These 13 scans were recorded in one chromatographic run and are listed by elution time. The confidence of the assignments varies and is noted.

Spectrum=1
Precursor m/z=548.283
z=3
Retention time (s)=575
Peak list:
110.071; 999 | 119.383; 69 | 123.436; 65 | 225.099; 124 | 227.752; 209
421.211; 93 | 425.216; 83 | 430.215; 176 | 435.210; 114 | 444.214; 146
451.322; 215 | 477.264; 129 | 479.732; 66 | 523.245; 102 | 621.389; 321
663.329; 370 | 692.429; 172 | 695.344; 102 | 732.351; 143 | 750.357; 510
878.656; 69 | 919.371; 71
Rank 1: (tmtpro)-GDADSHASM(ox)K(tmtpro), 0.95
Bonds covered: 7 of 9 | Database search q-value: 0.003 | Protein match: FH1/FH2 domain-containing protein 1 (FHOD1, Q9Y613) | Residues: 1045-1054
Labelled peaks:
- 110.071: Imm-H
- 750.357: b5
- 663.329: b4
- 621.389: y3-CH4SO
- 451.322: y1
- 692.429: y4-CH4SO
- 444.214: b6^2+
- 732.351: b5-H2O
- 477.264: b2
- 225.099: internal SH
- 435.210: b6-H2O^2+
- 523.245: b8^2+
- 479.732: b7^2+

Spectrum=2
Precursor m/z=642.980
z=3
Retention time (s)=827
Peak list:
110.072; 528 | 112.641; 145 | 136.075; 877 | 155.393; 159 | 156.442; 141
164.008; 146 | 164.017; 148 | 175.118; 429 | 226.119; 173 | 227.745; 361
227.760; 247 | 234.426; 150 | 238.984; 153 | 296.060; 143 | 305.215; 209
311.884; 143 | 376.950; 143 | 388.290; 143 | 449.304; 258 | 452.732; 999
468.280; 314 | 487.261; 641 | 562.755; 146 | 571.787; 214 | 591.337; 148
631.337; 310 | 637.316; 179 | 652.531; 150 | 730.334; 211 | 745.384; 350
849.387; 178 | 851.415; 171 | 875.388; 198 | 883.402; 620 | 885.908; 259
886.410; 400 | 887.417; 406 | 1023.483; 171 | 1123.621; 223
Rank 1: (tmtpro)-YYNYDSSSRPQSR, 0.80; or something unlisted, 0.20
Labelled peaks:
- 452.732: y8^2+
- 136.075: Imm-Y
- 487.261: y4
- 175.118: y1
- 887.417: y8-NH3
- 745.384: b3
- 468.280: b1
- 631.337: b2
- 730.334: y12^2+
- 305.215: tag ion
- 637.316: parent-NH3^3+
- 226.119: internal PQ
- 1023.483: b5

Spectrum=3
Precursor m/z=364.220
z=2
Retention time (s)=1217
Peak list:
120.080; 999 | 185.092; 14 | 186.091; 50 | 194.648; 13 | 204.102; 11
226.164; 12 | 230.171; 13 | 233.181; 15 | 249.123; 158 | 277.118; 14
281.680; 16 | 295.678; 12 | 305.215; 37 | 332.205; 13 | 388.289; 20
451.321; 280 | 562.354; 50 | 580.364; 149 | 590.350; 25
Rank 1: unidentified

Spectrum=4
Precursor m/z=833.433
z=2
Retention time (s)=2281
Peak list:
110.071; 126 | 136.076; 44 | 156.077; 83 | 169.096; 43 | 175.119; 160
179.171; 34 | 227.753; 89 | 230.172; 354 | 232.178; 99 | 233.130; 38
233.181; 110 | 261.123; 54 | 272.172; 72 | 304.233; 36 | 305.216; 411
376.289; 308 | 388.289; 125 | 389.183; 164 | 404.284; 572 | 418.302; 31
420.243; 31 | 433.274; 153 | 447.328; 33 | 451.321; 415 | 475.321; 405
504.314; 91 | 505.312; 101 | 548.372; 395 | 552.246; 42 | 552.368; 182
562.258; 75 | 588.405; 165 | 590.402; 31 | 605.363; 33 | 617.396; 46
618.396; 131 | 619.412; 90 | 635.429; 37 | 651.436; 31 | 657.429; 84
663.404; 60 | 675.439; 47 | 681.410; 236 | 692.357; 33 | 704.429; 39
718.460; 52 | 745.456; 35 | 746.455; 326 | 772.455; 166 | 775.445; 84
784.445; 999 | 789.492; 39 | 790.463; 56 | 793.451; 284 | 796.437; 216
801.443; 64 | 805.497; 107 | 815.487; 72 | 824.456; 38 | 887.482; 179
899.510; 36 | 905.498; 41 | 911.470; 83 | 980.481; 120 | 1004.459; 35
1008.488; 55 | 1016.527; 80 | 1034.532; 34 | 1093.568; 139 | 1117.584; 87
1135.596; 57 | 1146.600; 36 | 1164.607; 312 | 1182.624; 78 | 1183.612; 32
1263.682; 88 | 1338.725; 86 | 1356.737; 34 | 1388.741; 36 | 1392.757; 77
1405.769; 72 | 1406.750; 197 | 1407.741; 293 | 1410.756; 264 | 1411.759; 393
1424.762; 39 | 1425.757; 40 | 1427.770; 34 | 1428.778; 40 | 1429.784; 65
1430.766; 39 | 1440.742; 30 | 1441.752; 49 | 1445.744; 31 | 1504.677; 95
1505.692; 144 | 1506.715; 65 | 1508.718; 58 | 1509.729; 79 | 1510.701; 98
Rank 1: no peptide assigned

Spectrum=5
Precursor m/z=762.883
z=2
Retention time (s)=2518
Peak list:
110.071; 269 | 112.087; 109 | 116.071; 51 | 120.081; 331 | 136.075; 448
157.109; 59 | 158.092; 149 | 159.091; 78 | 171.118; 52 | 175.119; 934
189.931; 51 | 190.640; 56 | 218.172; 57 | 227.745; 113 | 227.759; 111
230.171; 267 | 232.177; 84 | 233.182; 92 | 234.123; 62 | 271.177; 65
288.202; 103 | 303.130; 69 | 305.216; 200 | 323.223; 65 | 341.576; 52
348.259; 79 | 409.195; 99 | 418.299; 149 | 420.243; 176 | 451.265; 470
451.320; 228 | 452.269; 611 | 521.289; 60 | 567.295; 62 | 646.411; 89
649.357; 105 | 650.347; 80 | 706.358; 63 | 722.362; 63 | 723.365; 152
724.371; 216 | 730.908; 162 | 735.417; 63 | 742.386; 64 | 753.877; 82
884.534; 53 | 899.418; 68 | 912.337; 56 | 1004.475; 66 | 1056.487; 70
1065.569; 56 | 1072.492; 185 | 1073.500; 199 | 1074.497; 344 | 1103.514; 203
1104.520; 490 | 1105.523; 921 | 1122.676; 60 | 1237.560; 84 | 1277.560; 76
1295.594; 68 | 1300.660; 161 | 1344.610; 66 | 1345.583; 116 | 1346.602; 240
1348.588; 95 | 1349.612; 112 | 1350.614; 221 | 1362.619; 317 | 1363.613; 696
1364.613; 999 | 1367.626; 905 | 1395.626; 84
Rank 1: unknown

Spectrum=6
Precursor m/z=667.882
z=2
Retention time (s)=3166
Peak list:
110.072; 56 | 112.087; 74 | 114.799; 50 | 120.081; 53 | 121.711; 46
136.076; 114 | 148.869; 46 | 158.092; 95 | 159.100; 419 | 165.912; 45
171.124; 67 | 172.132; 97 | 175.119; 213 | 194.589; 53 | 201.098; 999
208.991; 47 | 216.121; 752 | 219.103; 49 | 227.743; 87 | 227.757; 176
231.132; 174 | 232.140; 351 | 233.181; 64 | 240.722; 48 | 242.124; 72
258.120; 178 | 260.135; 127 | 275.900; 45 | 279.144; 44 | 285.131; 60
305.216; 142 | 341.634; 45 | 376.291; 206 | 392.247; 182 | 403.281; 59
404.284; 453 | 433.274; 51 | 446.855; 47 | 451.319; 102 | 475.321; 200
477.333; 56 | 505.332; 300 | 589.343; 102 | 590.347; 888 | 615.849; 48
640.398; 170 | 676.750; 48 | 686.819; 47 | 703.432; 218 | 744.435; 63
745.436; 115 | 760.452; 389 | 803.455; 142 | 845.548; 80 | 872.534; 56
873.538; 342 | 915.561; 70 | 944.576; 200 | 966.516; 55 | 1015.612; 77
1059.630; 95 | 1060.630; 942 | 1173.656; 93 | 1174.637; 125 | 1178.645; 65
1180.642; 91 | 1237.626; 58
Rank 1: no confident match

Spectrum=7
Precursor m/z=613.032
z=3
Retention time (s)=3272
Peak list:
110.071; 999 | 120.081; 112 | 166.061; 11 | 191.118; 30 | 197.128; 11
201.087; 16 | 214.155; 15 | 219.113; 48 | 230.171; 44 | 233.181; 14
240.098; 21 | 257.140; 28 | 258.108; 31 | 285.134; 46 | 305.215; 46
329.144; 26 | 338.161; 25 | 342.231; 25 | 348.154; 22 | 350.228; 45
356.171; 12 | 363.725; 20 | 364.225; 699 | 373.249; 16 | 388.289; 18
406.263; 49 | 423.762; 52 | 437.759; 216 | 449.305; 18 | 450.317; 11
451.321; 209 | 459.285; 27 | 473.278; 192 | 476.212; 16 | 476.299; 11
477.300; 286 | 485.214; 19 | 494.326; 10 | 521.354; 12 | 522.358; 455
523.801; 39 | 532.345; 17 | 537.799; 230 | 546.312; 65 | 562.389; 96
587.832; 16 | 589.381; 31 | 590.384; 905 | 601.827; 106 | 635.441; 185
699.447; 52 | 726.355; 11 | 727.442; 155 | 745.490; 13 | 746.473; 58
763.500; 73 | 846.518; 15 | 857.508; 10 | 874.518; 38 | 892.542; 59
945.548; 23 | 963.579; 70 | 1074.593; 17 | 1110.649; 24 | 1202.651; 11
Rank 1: none found

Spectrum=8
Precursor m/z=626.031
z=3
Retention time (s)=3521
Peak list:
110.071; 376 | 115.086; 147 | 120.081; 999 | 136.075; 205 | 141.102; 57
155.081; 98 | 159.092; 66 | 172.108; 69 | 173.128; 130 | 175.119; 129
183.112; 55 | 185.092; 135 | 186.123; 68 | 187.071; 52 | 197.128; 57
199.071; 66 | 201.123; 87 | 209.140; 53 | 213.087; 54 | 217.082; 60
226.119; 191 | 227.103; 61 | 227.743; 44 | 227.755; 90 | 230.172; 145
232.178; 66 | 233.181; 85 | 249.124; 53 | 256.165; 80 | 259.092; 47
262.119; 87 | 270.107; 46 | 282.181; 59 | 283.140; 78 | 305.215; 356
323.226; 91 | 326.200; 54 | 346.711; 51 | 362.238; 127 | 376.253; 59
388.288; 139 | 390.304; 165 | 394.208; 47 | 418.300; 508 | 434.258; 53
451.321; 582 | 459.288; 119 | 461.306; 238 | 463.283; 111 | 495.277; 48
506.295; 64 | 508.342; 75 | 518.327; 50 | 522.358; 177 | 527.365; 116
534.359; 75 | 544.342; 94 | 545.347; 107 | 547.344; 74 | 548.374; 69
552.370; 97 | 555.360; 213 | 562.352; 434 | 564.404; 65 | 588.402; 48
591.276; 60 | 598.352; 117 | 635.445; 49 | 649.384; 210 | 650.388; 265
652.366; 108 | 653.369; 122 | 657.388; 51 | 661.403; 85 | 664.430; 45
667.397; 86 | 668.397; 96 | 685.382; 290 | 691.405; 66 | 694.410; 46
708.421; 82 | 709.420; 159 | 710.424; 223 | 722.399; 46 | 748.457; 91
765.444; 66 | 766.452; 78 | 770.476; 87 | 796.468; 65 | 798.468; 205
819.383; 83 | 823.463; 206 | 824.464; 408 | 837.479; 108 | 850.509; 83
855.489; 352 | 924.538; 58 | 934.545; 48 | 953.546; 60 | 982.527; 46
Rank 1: (tmtpro)-GRYRSPYSGPK(tmtpro), 0.65; or something unlisted, 0.35
Labelled peaks:
- 451.321: y1
- 305.215: tag ion
- 855.489: y5
- 136.075: Imm-Y
- 362.238: b1
- 598.352: y8^2+
- 837.479: y5-H2O
- 548.374: y2
- 924.538: b5
- 346.711: y4^2+
- 934.545: y6-H2O

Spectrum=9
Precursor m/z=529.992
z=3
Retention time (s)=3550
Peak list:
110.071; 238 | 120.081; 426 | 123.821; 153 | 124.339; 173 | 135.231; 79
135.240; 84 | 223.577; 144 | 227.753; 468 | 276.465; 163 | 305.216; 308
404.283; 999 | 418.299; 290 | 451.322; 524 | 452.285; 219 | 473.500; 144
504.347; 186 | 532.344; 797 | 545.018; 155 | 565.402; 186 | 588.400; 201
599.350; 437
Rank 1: unassigned

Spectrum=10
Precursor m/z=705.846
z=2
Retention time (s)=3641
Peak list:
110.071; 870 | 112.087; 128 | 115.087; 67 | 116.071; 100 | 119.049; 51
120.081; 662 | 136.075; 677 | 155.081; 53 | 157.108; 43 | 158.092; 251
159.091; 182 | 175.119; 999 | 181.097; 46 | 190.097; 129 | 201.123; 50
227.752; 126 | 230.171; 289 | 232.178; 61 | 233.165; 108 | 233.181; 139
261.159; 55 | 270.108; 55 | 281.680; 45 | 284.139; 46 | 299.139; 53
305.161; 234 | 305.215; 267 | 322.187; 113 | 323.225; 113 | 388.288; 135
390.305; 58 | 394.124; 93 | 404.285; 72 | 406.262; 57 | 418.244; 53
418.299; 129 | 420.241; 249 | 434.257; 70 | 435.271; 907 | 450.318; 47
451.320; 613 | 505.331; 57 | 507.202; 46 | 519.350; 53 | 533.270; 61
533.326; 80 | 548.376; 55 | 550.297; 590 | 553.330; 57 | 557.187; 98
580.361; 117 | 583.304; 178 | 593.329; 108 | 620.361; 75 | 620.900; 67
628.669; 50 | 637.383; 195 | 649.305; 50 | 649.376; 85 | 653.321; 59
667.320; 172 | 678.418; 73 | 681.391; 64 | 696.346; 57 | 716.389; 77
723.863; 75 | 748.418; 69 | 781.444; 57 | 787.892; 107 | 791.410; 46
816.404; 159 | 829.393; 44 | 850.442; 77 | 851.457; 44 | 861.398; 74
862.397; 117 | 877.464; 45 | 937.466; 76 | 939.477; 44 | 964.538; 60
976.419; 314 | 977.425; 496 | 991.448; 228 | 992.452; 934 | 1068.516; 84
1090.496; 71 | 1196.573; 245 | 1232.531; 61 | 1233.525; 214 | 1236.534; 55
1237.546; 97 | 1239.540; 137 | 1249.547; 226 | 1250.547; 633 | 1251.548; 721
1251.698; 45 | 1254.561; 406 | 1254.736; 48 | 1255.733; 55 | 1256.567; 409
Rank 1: (tmtpro)-DYYDDLFR, 0.90
Bonds covered: 6 of 7 | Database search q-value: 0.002 | Protein match: Zinc finger protein Rlf (RLF, Q13129) | Residues: 1471-1478
Labelled peaks:
- 175.119: y1
- 435.271: y3
- 136.075: Imm-Y
- 120.081: Imm-F
- 550.297: y4
- 976.419: b5
- 305.215: tag ion
- 158.092: y1-NH3
- 420.241: b1
- 305.161: y2-NH3
- 991.448: y7
- 583.304: b2
- 112.087: Imm-R-NH3
- 322.187: y2
- 557.187: internal YYDD
- 394.124: internal YDD
- 861.398: b4
- 533.270: y4-NH3
- 418.244: y3-NH3
- 157.108: y1-H2O

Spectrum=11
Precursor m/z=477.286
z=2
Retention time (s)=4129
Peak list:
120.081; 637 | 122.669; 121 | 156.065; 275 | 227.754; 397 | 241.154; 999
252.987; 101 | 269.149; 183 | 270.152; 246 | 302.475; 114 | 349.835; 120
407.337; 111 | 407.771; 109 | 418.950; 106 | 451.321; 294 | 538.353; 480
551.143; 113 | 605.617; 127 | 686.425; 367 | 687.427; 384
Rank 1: none found

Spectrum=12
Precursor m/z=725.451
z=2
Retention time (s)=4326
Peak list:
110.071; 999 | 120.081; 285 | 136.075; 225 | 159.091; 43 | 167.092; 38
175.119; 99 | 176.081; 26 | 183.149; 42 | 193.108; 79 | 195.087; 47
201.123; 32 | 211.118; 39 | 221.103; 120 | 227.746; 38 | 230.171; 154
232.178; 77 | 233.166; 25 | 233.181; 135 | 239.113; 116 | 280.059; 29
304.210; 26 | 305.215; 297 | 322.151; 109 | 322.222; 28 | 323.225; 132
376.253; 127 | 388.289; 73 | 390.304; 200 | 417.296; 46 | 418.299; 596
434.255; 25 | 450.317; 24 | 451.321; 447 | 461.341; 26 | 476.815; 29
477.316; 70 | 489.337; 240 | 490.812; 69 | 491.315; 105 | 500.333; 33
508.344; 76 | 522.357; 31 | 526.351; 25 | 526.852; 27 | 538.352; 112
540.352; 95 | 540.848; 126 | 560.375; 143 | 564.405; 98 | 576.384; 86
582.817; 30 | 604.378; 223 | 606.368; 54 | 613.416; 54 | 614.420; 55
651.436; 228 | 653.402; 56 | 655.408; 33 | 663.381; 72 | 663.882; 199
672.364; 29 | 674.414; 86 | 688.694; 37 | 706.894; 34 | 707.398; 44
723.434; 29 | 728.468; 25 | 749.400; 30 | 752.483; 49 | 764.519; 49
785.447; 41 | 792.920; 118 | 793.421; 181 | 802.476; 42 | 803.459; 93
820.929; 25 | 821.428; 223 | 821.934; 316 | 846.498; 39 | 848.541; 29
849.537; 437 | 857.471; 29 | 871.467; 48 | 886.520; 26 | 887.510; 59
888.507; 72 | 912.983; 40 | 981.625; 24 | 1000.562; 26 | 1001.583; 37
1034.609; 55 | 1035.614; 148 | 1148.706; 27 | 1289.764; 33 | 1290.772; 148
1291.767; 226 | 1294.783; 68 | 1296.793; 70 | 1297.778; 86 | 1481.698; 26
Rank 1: no reliable match

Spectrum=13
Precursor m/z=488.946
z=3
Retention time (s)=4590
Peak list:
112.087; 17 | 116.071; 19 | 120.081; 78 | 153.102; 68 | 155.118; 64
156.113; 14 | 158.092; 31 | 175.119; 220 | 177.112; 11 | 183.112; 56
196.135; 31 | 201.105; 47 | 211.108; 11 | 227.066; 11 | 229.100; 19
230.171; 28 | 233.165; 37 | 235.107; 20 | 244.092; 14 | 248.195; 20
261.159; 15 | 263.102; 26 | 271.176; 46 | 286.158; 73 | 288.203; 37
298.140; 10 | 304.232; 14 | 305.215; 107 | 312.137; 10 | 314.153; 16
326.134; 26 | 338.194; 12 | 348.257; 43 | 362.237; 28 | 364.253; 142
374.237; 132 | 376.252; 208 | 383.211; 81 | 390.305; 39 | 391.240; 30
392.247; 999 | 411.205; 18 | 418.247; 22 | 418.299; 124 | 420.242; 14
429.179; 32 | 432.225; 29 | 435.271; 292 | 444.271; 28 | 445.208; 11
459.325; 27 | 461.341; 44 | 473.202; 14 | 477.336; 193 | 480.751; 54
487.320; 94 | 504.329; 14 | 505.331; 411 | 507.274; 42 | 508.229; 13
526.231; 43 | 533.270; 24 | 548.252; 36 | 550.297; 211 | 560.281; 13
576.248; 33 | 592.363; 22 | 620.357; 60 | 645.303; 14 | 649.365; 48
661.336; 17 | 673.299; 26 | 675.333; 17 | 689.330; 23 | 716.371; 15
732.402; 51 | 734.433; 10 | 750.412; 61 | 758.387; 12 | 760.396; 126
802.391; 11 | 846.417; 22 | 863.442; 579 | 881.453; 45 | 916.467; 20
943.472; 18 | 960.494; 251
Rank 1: no peptide assigned

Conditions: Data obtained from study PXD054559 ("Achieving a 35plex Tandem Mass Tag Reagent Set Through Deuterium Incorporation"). This one is from Homo sapiens. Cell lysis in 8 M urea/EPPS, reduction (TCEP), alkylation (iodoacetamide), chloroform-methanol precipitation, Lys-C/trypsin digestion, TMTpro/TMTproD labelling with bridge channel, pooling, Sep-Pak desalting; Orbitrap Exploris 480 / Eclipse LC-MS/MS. Experimental condition: material: cells. Proteolytic enzyme: trypsin. Fragmentation | HCD.